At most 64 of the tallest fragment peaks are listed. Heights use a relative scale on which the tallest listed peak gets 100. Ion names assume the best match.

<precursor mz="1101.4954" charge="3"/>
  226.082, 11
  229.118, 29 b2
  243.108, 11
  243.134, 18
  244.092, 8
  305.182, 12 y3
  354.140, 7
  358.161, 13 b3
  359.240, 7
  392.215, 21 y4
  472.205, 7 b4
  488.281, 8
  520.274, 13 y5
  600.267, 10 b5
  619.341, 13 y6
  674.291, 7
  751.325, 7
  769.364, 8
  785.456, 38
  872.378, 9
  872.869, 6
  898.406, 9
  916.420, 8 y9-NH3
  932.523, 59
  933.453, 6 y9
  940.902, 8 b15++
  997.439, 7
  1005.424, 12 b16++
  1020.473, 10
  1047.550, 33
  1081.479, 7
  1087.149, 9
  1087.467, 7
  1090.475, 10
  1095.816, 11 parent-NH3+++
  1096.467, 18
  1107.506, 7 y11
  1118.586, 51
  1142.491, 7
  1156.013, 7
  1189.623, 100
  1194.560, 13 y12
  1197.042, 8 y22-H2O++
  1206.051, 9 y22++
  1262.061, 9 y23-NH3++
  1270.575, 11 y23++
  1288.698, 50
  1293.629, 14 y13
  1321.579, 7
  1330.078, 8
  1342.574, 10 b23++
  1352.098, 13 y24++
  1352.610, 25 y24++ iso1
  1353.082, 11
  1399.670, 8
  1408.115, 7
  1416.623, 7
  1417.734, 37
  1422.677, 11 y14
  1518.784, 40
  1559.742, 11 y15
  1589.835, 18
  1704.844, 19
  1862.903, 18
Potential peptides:
  DIENQYETQITQIEHEVSSSGQEVQSSAK + a potassium ion in place of a proton (+37.956 Da) (site open) [90%]
Source protein: Keratin, type I cytoskeletal 9 (KRT9, P35527)
Residues: 340-368
Taxon: Homo sapiens

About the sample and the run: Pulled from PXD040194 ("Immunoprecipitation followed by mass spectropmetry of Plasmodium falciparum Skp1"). Species sampled: Plasmodium falciparum 3D7. The study characterises Cullin-RING E3 ubiquitin ligases of the malaria parasite Plasmodium falciparum. Digestion enzyme: trypsin. Instrument: Q Exactive HF (fragmentation by HCD).